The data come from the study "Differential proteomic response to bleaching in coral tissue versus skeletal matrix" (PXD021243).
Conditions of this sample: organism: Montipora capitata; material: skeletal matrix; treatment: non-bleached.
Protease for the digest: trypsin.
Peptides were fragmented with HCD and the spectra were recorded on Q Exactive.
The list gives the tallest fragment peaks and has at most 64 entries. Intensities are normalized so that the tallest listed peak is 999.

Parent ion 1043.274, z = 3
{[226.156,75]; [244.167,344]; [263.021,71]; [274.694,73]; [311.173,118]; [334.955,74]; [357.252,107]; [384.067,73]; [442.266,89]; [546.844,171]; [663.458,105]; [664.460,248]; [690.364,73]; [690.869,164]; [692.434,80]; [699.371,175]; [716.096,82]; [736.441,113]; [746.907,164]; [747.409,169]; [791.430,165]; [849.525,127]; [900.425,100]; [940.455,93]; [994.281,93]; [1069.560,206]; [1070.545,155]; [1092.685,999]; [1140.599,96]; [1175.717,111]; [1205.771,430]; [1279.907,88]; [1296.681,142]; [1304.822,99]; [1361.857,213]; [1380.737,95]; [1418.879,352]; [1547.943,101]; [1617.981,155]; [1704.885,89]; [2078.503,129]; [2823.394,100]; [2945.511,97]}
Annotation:
226.156 y2-H2O
244.167 y2
357.252 y3
546.844 y10²⁺
690.364 b13-H2O²⁺
699.371 b13²⁺
746.907 b14-H2O²⁺
747.409 b14-NH3²⁺
791.430 b15²⁺
1069.560 b9
1092.685 y10
1205.771 y11
1296.681 b12
1304.822 y12
1361.857 y13
1418.879 y14
1617.981 y16
Putative peptide: NDEELNKLLGGITIAQGGVLPNIQAVLLPK, 90%
Chemical formula: C140H239N37O43; Bonds covered: 12 of 29; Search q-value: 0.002